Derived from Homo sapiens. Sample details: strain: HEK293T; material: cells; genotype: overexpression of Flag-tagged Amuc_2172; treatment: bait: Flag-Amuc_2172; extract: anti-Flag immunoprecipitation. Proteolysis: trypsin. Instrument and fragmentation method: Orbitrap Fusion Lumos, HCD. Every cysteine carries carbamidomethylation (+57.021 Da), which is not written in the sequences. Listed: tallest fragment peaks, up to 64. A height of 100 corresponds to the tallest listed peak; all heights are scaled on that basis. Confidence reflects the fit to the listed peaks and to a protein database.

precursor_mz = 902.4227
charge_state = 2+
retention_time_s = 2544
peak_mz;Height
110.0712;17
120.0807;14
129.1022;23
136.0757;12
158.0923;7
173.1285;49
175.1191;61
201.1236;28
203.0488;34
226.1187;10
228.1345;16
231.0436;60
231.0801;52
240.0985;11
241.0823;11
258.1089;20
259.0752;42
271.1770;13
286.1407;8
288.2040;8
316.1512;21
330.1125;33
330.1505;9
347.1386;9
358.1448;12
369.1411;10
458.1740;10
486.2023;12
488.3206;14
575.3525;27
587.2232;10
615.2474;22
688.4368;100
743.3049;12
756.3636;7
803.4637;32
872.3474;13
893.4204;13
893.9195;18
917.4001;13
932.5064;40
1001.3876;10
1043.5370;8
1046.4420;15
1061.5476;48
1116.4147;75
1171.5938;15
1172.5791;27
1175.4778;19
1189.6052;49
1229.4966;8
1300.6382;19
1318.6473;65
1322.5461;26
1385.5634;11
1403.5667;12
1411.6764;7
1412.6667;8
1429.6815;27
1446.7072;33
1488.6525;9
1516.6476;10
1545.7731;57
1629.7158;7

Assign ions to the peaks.
y1 = 175.1191; y2 = 288.2040; y4 = 488.3206; y5 = 575.3525; y6 = 688.4368; y7 = 803.4637; y8 = 932.5064; y9 = 1061.5476; y10 = 1189.6052; y11 = 1318.6473; y12 = 1446.7072; y13 = 1545.7731; b2 = 259.0752; b3 = 358.1448; b4 = 486.2023; b5 = 615.2474; b6 = 743.3049; b7 = 872.3474; b8 = 1001.3876; b9 = 1116.4147; b10 = 1229.4966; b12 = 1403.5667; b13 = 1516.6476; y1-17 = 158.0923; y2-17 = 271.1770; y9-18 = 1043.5370; y10-18 = 1171.5938; y10-17 = 1172.5791; y11-18 = 1300.6382; y12-17 = 1429.6815; b12-18 = 1385.5634; a2 = 231.0801; a3 = 330.1505; a13 = 1488.6525; prec-18^2 = 893.4204; prec-17^2 = 893.9195; internal IS-28 = 173.1285; internal IS = 201.1236; internal VQ = 228.1345; internal QE-18 = 240.0985; internal QE = 258.1089; internal DIS = 316.1512

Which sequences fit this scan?
M(+15.99)E(-18.01)VQEQEEDISSLIR
Chance of being right: 0.90

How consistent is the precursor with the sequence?
Error -2.7 ppm vs. calculated m/z 902.4251.

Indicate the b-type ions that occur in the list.
b2, b3, b4, b5, b6, b7, b8, b9, b10, b12 and b13.